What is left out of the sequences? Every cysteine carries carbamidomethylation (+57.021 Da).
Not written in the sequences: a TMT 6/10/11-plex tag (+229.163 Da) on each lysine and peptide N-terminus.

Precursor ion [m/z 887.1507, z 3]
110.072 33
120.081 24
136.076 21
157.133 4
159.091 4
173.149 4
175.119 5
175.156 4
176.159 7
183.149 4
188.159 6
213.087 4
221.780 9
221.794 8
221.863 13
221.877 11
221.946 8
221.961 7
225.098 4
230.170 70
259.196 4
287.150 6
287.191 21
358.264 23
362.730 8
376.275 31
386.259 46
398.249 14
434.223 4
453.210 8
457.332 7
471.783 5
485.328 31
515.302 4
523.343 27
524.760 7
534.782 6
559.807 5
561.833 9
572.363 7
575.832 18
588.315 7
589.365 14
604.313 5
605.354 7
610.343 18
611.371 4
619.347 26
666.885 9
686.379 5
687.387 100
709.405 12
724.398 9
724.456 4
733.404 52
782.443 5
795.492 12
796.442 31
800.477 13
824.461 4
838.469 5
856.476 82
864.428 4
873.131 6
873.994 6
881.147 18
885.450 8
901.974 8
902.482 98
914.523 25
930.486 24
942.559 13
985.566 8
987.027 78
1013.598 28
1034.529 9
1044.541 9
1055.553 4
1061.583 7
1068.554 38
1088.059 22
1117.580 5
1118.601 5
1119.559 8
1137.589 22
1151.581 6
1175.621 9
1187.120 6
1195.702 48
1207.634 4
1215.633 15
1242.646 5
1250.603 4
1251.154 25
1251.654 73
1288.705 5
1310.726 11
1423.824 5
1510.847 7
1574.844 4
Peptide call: GVVSDIGGFGGLFRPDFGEFK
Posterior probability: 99%
Could also be: -
Modified residues: only the fixed ones
Precursor mass error: +3.4 ppm
Backbone bonds with an ion: 16 of 20
Species: Oceanidesulfovibrio marinus
Order not shown by the fragments: G8-F9, F13-R14, P15-D16, G18-E19
Ion assignments: 687.387 is b5, 902.482 is b16²⁺, 856.476 is y5, 987.027 is y16²⁺, 230.170 is tag ion, 386.259 is b2, 1068.554 is y7, 796.442 is b14²⁺, 485.328 is b3, 376.275 is y1, 523.343 is y2, 930.486 is y15²⁺, 120.081 is Imm-F, 358.264 is a2, 1137.589 is y19²⁺, 1088.059 is y18²⁺, 287.191 is b1, 881.147 is prec-H2O³⁺, 800.477 is b6, 709.405 is y4, 1175.621 is b11, 1044.541 is y17²⁺, 901.974 is y14²⁺, 572.363 is b4, 457.332 is a3, 1061.583 is b9, 534.782 is y7²⁺, 1187.120 is y20²⁺, 1288.705 is b12, 604.313 is y8-NH3²⁺, 838.469 is y5-H2O, 1118.601 is b10, 259.196 is a1, 213.087 is internal PD, 1574.844 is b14-NH3, 1207.634 is y8-NH3
Likely also present: GPVQLAFAHSIDPIAPLDISITR (3+), giving 175.119 is y1, 589.365 is y5, 611.371 is b4, 724.456 is b5, 795.492 is b6, 914.523 is y8, 942.559 is b7, 985.566 is y9, 1013.598 is b8, 1195.702 is y11, 1310.726 is y12, 1510.847 is y14

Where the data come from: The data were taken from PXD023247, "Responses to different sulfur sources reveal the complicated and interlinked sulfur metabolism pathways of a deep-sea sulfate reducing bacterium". Organism of origin: Oceanidesulfovibrio marinus. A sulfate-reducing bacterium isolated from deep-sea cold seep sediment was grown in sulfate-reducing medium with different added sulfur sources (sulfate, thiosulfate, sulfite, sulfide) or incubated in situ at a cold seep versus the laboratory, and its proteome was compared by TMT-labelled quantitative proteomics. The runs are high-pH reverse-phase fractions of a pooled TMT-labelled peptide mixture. Sample details: run type: fraction series; strain: CS1; material: cells. Digested with trypsin. MS instrument: Q Exactive Plus | fragmentation: HCD.